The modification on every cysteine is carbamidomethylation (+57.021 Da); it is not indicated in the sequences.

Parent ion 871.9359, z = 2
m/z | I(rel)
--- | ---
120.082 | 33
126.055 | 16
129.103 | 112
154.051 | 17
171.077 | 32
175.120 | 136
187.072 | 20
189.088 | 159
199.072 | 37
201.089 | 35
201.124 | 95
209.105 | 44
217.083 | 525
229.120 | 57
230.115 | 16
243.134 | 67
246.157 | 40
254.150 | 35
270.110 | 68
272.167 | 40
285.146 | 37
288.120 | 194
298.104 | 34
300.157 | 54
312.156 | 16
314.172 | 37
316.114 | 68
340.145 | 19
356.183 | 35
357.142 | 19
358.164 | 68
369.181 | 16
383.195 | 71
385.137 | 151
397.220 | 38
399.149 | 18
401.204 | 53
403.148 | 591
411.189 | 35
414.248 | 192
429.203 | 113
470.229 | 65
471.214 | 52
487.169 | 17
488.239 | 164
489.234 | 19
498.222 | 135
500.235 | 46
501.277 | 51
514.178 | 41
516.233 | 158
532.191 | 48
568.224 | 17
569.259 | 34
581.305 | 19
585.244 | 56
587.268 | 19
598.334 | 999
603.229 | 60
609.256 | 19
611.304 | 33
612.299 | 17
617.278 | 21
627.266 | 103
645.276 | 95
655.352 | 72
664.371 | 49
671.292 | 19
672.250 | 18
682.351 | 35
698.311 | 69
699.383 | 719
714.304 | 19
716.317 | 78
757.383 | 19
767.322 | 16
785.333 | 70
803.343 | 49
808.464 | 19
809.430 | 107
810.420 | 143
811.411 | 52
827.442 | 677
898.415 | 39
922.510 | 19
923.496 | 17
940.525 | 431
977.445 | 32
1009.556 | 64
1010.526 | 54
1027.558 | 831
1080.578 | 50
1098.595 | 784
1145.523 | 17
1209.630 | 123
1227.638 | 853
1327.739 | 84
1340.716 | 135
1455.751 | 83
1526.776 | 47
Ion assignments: 175.120 = y1 +R, 246.157 = y2 +A, 414.248 = y4 +PA, 501.277 = y5 +S, 598.334 = y6 +P, 699.383 = y7 +T, 827.442 = y8 +Q, 940.525 = y9 +L, 1027.558 = y10 +S, 1098.595 = y11 +A, 1227.638 = y12 +E, 1340.716 = y13 +I, 1455.751 = y14 +D, 1526.776 = y15 +A, 217.083 = b2 +SE, 288.120 = b3 +A, 403.148 = b4 +D, 516.233 = b5 +I, 645.276 = b6 +E, 716.317 = b7 +A, 803.343 = b8 +S, 397.220 = y4-NH3, 581.305 = y6-NH3, 682.351 = y7-NH3, 809.430 = y8-H2O, 810.420 = y8-NH3, 922.510 = y9-H2O, 923.496 = y9-NH3, 1009.556 = y10-H2O, 1010.526 = y10-NH3, 1080.578 = y11-H2O, 1209.630 = y12-H2O, 199.072 = b2-H2O, 270.110 = b3-H2O, 385.137 = b4-H2O, 498.222 = b5-H2O, 627.266 = b6-H2O, 785.333 = b8-H2O, 898.415 = b9-H2O, 189.088 = a2, 488.239 = a5, 617.278 = a6, 187.072 = internal-AD, 201.089 = internal-EA, 201.124 = internal-SL, 229.120 = internal-DI, 230.115 = internal-QT, 243.134 = internal-IE, 298.104 = internal-EAD-H2O, 300.157 = internal-ADI, 314.172 = internal-IEA, 316.114 = internal-EAD, 358.164 = internal-DIE, 383.195 = internal-TPSP, 401.204 = internal-IEAS, 429.203 = internal-EADI
ID: SEADIEASLQTPSPAAR
Certainty: almost certain, 99%
Close rivals: none close
Molecular formula: C72H119N21O29 | Calculated mass: 1741.8483 Da | Explained intensity: 87% | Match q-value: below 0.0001 | Residues the ladder does not order: S1-E2, P14-A15

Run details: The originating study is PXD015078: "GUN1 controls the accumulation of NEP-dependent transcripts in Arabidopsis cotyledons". The sample was sourced from Arabidopsis thaliana. Proteins were digested with trypsin. These spectra were measured on Q Exactive.